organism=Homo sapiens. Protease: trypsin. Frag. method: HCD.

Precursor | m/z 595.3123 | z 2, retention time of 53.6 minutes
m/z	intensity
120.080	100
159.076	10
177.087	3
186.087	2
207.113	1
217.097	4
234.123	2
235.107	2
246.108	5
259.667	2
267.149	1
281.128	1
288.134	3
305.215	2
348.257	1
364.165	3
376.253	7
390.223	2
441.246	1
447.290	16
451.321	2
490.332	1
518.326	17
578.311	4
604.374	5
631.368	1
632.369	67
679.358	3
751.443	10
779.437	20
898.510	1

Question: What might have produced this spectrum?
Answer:
  (+304.21)-AAANFFSAS [0.99]

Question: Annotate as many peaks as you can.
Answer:
imm. F: 120.08
y(2)-H2O: 159.08
y(2): 177.09
internal-AN: 186.09
internal-FS-CO: 207.11
internal-FS-H2O: 217.10
internal-FS: 235.11
y(3)-H2O: 246.11
intact tag: 305.22
a(1): 348.26
b(1): 376.25
b(2): 447.29
a(3): 490.33
b(3): 518.33
a(4): 604.37
b(4): 632.37
a(5): 751.44
b(5): 779.44

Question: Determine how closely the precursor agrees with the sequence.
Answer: The calculated m/z equals 595.3123; accordingly, the error equals +0.1 ppm.